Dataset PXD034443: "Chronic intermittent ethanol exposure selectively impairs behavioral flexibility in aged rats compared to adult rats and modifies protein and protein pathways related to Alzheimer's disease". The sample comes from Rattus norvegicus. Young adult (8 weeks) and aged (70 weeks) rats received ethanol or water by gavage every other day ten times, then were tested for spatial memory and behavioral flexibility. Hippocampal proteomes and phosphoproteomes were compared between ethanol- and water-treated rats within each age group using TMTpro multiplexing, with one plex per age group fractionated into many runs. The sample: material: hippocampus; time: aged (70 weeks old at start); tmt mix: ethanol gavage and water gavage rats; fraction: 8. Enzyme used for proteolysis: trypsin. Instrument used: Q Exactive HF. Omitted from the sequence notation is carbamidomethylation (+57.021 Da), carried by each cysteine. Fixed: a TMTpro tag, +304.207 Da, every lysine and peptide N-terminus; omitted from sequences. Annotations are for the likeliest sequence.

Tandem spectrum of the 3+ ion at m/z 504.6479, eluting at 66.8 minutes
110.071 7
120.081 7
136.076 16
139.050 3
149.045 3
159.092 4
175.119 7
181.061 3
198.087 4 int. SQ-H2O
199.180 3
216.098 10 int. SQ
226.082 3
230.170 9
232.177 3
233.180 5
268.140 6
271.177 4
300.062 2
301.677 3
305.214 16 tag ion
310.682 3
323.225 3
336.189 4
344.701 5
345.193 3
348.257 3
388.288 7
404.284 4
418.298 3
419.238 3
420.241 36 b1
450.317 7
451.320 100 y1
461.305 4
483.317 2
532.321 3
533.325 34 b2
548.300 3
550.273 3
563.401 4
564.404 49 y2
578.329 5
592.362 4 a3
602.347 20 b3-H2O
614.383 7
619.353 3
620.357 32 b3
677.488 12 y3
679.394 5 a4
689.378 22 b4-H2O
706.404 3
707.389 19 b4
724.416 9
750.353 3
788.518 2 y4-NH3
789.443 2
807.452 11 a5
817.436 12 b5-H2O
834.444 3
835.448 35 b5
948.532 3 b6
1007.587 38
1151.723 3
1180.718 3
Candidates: {"DLSSQLLK": 0.99}
Formula: C55[13C]14H120N12[15N]4O20; Precursor error: +0.2 ppm; Intensity explained: 65%; Bond coverage: 7 of 7; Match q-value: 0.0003